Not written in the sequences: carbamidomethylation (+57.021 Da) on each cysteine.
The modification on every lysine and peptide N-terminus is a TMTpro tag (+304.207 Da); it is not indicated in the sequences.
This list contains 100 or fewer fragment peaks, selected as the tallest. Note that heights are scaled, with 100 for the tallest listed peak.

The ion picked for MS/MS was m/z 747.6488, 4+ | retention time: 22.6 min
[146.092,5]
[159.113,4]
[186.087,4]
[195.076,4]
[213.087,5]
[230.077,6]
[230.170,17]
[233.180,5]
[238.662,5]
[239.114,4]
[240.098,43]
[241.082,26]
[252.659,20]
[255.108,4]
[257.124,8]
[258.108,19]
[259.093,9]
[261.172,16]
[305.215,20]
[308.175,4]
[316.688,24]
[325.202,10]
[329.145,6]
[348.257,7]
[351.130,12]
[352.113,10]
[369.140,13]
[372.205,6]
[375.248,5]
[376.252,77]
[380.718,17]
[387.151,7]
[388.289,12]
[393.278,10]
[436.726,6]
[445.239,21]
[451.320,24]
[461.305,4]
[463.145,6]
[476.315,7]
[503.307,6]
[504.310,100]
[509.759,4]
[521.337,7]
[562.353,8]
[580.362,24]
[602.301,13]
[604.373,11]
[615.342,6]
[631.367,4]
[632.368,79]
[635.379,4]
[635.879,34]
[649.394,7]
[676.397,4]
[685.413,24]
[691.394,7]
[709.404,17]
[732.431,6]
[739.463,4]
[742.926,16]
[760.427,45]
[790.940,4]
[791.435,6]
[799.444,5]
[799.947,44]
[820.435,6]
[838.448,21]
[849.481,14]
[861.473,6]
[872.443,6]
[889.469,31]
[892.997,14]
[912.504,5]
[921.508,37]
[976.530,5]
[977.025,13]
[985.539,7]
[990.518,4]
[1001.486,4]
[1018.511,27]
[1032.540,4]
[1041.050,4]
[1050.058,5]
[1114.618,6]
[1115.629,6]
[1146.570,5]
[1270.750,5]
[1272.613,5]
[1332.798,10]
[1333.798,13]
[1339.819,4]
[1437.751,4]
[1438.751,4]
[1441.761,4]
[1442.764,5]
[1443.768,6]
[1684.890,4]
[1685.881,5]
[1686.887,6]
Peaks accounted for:
  451.320 y1 +K
  580.362 y2 +E
  709.404 y3 +E
  838.448 y4 +E
  1270.750 y5 +K
  635.879 y5^2
  685.413 y6^2 +V
  742.926 y7^2 +D
  799.947 y8^2 +N
  849.481 y9^2 +V
  892.997 y10^2 +S
  921.508 y11^2 +G
  985.539 y12^2 +Q
  1050.058 y13^2 +E
  376.252 b1 +A
  504.310 b2 +Q
  632.368 b3 +Q
  760.427 b4 +Q
  889.469 b5 +E
  1018.511 b6 +E
  1146.570 b7 +Q
  562.353 y2-H2O
  691.394 y3-H2O
  820.435 y4-H2O
  790.940 y8-H2O^2
  791.435 y8-NH3^2
  912.504 y11-H2O^2
  976.530 y12-H2O^2
  977.025 y12-NH3^2
  1041.050 y13-H2O^2
  615.342 b3-NH3
  872.443 b5-NH3
  1001.486 b6-NH3
  1272.613 b9-H2O
  348.257 a1
  476.315 a2
  604.373 a3
  732.431 a4
  861.473 a5
  990.518 a6
  186.087 int. QG
  230.077 int. ND
  240.098 int. QE-H2O
  241.082 int. EE-H2O
  257.124 int. QQ
  258.108 int. QE
  259.093 int. EE
  329.145 int. VND
  369.140 int. QEE-H2O
  387.151 int. QEE
  305.215 whole tag
Top candidate: AQQQEEQGSVNDVKEEEK, probability 0.99
Mods: only the fixed ones; Calculated mass: 2986.5665 Da; Mass error: -0.1 ppm; Cleavages seen: 17 of 17; Protein match: Ribosomal biogenesis protein LAS1L (LAS1L, Q9Y4W2); Location: 552-569; Observed mass: 2986.566 Da

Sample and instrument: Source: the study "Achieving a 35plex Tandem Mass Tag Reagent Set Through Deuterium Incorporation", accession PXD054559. Taxonomy: Homo sapiens. Recorded for this sample: material: cells. Digestion was done with trypsin. Precursors were fragmented using HCD.